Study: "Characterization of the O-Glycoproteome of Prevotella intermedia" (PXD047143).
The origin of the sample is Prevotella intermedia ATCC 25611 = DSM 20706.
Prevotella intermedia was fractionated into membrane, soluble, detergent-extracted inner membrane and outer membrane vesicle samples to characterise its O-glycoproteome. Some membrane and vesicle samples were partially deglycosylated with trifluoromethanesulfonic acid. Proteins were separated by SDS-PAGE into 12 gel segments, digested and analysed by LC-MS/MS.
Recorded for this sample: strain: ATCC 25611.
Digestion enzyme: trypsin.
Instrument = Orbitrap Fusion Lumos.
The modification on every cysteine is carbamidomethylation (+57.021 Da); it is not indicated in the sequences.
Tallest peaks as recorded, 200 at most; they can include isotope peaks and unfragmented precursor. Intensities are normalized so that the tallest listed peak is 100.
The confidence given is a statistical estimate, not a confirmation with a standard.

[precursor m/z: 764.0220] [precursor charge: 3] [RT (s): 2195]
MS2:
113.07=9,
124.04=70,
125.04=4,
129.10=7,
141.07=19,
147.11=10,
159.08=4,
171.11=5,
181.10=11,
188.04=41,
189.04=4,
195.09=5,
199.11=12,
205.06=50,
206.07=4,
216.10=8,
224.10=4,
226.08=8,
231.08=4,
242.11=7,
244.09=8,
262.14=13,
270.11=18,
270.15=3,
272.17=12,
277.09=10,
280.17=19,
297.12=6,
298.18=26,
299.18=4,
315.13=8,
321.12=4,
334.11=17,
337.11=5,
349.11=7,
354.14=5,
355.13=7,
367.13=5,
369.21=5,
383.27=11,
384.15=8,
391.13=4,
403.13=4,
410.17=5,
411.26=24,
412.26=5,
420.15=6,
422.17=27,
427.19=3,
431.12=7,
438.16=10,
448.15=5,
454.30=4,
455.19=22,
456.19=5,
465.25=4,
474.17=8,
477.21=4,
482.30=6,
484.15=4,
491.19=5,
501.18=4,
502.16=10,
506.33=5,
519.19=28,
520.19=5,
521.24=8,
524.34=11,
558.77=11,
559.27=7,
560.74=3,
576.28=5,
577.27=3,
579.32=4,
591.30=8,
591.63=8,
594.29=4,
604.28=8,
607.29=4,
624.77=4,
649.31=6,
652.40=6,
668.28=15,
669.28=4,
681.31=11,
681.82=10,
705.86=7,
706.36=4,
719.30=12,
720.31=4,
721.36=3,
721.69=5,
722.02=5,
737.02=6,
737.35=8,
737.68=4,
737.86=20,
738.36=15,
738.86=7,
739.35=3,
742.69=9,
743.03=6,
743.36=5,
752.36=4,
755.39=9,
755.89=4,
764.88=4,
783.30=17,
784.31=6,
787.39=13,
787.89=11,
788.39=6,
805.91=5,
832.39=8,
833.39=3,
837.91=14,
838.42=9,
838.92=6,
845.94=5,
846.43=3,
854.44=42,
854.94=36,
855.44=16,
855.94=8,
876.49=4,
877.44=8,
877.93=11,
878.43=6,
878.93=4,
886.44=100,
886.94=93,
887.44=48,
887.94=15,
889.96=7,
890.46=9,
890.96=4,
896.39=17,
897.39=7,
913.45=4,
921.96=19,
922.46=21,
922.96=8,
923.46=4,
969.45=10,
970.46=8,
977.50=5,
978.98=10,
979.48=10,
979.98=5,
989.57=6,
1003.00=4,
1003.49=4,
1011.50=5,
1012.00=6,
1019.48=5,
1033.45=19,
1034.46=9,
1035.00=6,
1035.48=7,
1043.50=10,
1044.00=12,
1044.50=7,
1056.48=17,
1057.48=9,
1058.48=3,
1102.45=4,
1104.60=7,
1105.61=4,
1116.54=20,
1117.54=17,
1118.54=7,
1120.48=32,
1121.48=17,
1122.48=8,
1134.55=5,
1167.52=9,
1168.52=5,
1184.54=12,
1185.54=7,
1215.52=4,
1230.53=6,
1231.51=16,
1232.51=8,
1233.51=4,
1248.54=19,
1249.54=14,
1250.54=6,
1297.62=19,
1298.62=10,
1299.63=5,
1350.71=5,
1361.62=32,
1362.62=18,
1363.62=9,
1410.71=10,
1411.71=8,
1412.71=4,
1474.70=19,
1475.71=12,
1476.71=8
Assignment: GM(+15.99)ENAPTVILQSHIDM(+15.99)VCDK, probability 99%
Mass error: +0.1 ppm; Matched intensity: 78%; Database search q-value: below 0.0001
Labelled peaks:
y1: 147.11
y2: 262.14
y3: 422.17
y4: 521.24
y5: 668.28
y6: 783.30
y7: 896.39
y8: 1033.45
y9: 1120.48
y9^2: 560.74
y10: 1248.54
y10^2: 624.77
y11: 1361.62
y11^2: 681.31
y12: 1474.70
y12^2: 737.86
y13^2: 787.39
y14^2: 837.91
y15^2: 886.44
y16^2: 921.96
y17^2: 978.98
y18^2: 1043.50
b2: 205.06
b3: 334.11
b4: 448.15
b5: 519.19
y1-H2O: 129.10
y5-CH4SO: 604.28
y6-CH4SO: 719.30
y7-CH4SO: 832.39
y8-CH4SO: 969.45
y9-CH4SO: 1056.48
y10-CH4SO: 1184.54
y10-H2O: 1230.53
y10-NH3: 1231.51
y11-CH4SO: 1297.62
y11-CH4SO^2: 649.31
y12-CH4SO: 1410.71
y12-CH4SO^2: 705.86
y13-CH4SO^2: 755.39
y14-CH4SO^2: 805.91
y15-CH4SO^2: 854.44
y15-H2O^2: 877.44
y15-NH3^2: 877.93
y16-CH4SO^2: 889.96
y16-NH3^2: 913.45
y18-CH4SO^2: 1011.50
y18-NH3^2: 1035.00
b2-CH4SO: 141.07
b3-CH4SO: 270.11
b4-CH4SO: 384.15
b4-NH3: 431.12
b5-CH4SO: 455.19
b5-H2O: 501.18
b5-NH3: 502.16
b8-CH4SO: 752.36
a4: 420.15
a5: 491.19
precursor-CH4SO^3: 742.69
int(PT-CO): 171.11
int(PT-H2O): 181.10
int(PT): 199.11
int(QS): 216.10
int(EN-H2O): 226.08
int(EN): 244.09
int(APT): 270.15
int(M(+15.99)E): 277.09
int(PTV-H2O): 280.17
int(ENA-H2O): 297.12
int(PTV): 298.18
int(ENA): 315.13
int(APTV): 369.21
int(M(+15.99)EN): 391.13
int(PTVI): 411.26
int(VILQ): 454.30
int(PTVIL): 524.34
int(PTVILQ): 652.40
b2 iso1: 206.07
int(PTV) iso1: 299.18
int(PTVI) iso1: 412.26
b5-CH4SO iso1: 456.19
b5 iso1: 520.19
y5 iso1: 669.28
y11^2 iso1: 681.82
y12-CH4SO^2 iso1: 706.36
y6-CH4SO iso1: 720.31
y12^2 iso1: 738.36
y12^2 iso2: 738.86
y12^2 iso3: 739.35
precursor-CH4SO^3 iso1: 743.03
precursor-CH4SO^3 iso2: 743.36
y13-CH4SO^2 iso1: 755.89
y6 iso1: 784.31
y13^2 iso1: 787.89
y13^2 iso2: 788.39
y7-CH4SO iso1: 833.39
y14^2 iso1: 838.42
y14^2 iso2: 838.92
y15-CH4SO^2 iso1: 854.94
y15-CH4SO^2 iso2: 855.44
y15-CH4SO^2 iso3: 855.94
y15-NH3^2 iso1: 878.43
y15-NH3^2 iso2: 878.93
y15^2 iso1: 886.94
y15^2 iso2: 887.44
y15^2 iso3: 887.94
y16-CH4SO^2 iso1: 890.46
y16-CH4SO^2 iso2: 890.96
y7 iso1: 897.39
y16^2 iso1: 922.46
y16^2 iso2: 922.96
y16^2 iso3: 923.46
y8-CH4SO iso1: 970.46
y17^2 iso1: 979.48
y17^2 iso2: 979.98
y18-CH4SO^2 iso1: 1012.00
y8 iso1: 1034.46
y18^2 iso1: 1044.00
y18^2 iso2: 1044.50
y9-CH4SO iso1: 1057.48
y9-CH4SO iso2: 1058.48
y9 iso1: 1121.48
y9 iso2: 1122.48
y10-CH4SO iso1: 1185.54
y10-NH3 iso1: 1232.51
y10-NH3 iso2: 1233.51
y10 iso1: 1249.54
y10 iso2: 1250.54
y11-CH4SO iso1: 1298.62
y11-CH4SO iso2: 1299.63
y11 iso1: 1362.62
y11 iso2: 1363.62
y12-CH4SO iso1: 1411.71
y12-CH4SO iso2: 1412.71
y12 iso1: 1475.71
y12 iso2: 1476.71